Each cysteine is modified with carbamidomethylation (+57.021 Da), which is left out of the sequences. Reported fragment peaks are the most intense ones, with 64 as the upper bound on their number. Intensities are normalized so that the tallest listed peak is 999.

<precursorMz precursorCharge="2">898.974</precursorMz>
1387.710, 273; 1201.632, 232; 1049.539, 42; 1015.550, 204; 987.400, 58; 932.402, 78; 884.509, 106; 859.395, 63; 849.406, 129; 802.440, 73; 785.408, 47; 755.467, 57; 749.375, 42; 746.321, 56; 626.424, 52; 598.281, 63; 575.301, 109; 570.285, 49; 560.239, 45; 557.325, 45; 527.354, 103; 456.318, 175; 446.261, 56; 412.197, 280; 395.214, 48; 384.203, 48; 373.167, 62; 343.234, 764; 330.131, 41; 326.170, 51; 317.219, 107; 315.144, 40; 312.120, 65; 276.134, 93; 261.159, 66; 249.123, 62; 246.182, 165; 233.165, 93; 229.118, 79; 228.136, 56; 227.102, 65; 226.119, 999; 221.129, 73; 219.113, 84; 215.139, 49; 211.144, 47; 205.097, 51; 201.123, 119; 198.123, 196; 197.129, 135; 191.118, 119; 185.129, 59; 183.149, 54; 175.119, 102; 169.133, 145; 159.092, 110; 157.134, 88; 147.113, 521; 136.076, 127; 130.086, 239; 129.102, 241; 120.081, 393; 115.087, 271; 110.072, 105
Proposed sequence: LAPQWWMEEVALPVK
Match confidence: 99%
Modifications: none
Formula: C86H129N19O21S
Intensity explained: 44%
Precursor neutral mass: 1795.933 Da
Assignments: y3 (343.234) | y1 (147.113) | int PQW (412.197) | y11 (1387.710) | y1-H2O (129.102) | y1-NH3 (130.086) | y10 (1201.632) | y9 (1015.550) | y4 (456.318) | y2 (246.182) | W immonium (159.092) | y8 (884.509) | y5 (527.354) | a2 (157.134) | int PQWW (598.281) | b2 (185.129) | y7 (755.467) | y6 (626.424) | y12-H2O(2+) (749.375)

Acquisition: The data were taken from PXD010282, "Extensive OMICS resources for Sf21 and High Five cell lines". The study covers Spodoptera frugiperda and Trichoplusia ni. Sample details: strain: Sf21; material: cells; extract: tryptic peptides, high pH reversed-phase prefractionated; method: MaxQuant Andromeda peak list, HCD FTMS. The protease used was trypsin. Peaks come from MaxQuant's processed lists, in which most multiply charged fragments are given as 1+.